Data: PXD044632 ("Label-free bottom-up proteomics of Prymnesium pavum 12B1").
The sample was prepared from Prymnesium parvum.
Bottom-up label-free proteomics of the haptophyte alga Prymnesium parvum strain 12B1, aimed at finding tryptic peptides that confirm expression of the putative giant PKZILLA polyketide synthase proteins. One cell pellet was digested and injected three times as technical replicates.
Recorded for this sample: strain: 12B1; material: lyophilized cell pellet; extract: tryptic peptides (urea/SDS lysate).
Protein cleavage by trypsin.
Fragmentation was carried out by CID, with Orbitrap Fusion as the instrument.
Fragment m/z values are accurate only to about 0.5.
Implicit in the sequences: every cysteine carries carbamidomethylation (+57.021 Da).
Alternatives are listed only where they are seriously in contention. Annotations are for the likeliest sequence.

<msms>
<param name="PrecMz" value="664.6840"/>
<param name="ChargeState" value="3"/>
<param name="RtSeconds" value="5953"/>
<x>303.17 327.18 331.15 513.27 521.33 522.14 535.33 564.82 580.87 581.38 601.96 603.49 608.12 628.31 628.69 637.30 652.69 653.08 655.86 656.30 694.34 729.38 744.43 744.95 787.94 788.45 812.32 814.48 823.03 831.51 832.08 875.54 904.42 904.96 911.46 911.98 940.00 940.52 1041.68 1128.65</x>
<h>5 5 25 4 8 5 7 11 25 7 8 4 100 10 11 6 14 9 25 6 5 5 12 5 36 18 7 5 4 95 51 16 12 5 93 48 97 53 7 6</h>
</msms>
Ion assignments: a3 (303.17); b3 (331.15); y4 (535.33); y10²⁺ (580.87); y16³⁺ (608.12); y11-H2O²⁺ (628.31); y11²⁺ (637.30); b14²⁺ (729.38); y13²⁺ (744.43); y14²⁺ (787.94); b8-H2O (814.48); y15²⁺ (831.51); y16²⁺ (911.46); y17²⁺ (940.00)
Assignment: LGCSSTLLGPDKLDQFLK
Estimated confidence: 99%
Other possibilities: n/a
PTMs: only the fixed ones | Chemical formula: C88H146N22O28S | Bonds covered: 8 of 17 | From protein: EF-hand domain-containing protein 1 (AB1Y20_007669, A0AB34IVV9) | Order taken from the database: T6-L7, G9-D14, Q15-K18